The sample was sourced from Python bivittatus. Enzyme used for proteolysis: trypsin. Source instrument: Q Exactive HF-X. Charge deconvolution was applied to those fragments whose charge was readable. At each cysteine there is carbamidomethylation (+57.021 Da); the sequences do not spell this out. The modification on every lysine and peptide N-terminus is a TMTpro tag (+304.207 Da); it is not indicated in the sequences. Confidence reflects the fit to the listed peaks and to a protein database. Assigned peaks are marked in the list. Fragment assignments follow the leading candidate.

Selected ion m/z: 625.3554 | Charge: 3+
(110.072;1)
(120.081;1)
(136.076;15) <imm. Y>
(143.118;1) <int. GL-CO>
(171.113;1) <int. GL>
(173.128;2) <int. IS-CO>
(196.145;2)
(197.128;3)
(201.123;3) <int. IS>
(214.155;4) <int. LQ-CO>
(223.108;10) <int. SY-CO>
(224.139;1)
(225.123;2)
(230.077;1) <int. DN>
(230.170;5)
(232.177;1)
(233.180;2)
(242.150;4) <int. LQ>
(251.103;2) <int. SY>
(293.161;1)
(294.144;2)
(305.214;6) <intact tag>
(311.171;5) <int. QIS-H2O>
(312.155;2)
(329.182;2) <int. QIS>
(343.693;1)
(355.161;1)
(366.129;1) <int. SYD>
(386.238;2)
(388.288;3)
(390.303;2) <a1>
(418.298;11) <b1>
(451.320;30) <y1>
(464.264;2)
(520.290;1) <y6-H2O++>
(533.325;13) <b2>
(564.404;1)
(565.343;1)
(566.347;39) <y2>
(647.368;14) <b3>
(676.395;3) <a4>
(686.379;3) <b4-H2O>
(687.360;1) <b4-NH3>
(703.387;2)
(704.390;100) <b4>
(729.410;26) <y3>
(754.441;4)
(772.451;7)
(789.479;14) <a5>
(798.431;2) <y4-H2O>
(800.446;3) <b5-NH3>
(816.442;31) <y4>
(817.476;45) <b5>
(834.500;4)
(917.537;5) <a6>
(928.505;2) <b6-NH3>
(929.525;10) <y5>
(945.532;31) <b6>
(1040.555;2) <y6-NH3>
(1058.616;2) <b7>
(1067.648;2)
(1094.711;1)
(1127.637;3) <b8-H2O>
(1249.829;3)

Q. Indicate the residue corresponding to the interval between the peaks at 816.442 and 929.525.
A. The residue mass of leucine or isoleucine (L/I) is 113.084, which matches the gap of 113.083.

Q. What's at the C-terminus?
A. K, lysine.

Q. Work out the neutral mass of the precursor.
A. 1873.044 Da, the result of (m/z minus 1.00728) times 3.

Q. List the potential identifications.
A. LDNGLQISYDK
Reliability: 0.99

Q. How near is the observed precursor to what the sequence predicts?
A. m/z (calc) = 625.3554; error = +0.1 ppm.